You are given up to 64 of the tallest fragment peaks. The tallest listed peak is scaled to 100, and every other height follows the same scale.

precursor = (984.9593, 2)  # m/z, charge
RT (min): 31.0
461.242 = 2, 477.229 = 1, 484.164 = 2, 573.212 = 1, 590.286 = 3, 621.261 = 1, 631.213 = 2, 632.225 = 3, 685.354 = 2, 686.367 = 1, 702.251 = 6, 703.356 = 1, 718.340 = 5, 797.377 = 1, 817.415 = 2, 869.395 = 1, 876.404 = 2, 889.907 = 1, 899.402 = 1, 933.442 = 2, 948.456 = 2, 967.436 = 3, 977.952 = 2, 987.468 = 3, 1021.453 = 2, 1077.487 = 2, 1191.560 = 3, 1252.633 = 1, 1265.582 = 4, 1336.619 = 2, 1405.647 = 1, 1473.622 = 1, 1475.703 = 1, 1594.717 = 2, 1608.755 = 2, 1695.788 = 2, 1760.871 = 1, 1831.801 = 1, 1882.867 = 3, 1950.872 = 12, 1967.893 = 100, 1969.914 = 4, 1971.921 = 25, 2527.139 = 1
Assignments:
718.340	y(5)
590.286	y(4)
948.456	y(7)
461.242	y(3)
1021.453	b(10)
817.415	y(6)
1405.647	y(12)
797.377	y(14)(2+)
477.229	b(4)
Putative peptide: FDLTSGTGNQMVQEQWK, probability 90%
Matched intensity: 8%
Backbone bonds with an ion: 8 of 16
Source protein: Eukaryotic translation initiation factor 3 subunit C (NIP1, A0A9W4XYQ9)
Protein positions: 297-313
Organism: Periconia digitata

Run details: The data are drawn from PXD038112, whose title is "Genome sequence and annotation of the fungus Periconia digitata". Species of origin: Periconia digitata. The sample: strain: Y3 (CNCM I-4278); material: mycelium. Enzyme: trypsin. Spectra from timsTOF Pro.